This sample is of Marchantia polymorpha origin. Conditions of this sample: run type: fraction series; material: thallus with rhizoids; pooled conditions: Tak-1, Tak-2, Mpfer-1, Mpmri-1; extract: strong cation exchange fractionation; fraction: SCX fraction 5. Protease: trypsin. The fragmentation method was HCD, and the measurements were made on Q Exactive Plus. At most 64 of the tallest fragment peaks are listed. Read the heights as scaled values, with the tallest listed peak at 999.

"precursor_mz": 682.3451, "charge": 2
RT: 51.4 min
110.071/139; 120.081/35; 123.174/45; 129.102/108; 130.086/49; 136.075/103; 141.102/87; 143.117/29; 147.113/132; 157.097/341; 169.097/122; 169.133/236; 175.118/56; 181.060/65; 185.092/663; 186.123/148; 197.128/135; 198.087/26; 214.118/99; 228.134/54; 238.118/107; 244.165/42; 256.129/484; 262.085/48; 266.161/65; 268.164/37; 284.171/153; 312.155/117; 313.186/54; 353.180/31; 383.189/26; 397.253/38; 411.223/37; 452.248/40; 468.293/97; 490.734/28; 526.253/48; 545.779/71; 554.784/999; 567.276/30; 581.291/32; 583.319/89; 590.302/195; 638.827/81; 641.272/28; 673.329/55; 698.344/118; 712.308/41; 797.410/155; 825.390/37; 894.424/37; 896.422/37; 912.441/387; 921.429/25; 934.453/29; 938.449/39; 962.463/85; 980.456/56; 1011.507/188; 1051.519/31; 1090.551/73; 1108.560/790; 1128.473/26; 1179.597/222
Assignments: 147.113 is y1, 284.171 is y2, 397.253 is y3, 468.293 is y4, 583.319 is y5, 698.344 is y6, 797.410 is y7, 912.441 is y8, 1011.507 is y9, 1108.560 is y10, 554.784 is y10++, 1179.597 is y11, 590.302 is y11++, 638.827 is y12++, 185.092 is b2, 256.129 is b3, 353.180 is b4, 452.248 is b5, 567.276 is b6, 129.102 is y1-H2O, 130.086 is y1-NH3, 266.161 is y2-H2O, 894.424 is y8-H2O, 1090.551 is y10-H2O, 545.779 is y10-H2O++, 238.118 is b3-H2O, 157.097 is a2, 228.134 is a3, 141.102 is PA-CO internal, 169.097 is PA internal, 169.133 is PV-CO internal, 197.128 is PV internal, 268.164 is APV internal, 312.155 is PVD internal, 383.189 is APVD internal, 411.223 is PVDV internal, 641.272 is PVDVDD internal, 110.071 is imm. H
Peptide call: SPAPVDVDDALHK, probability 99%
Mods: none
Monoisotopic mass: 1362.6779 Da
Explained intensity: 84%
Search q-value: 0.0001
Observed mass: 1362.676 Da
Order not fixed by the main ion series: none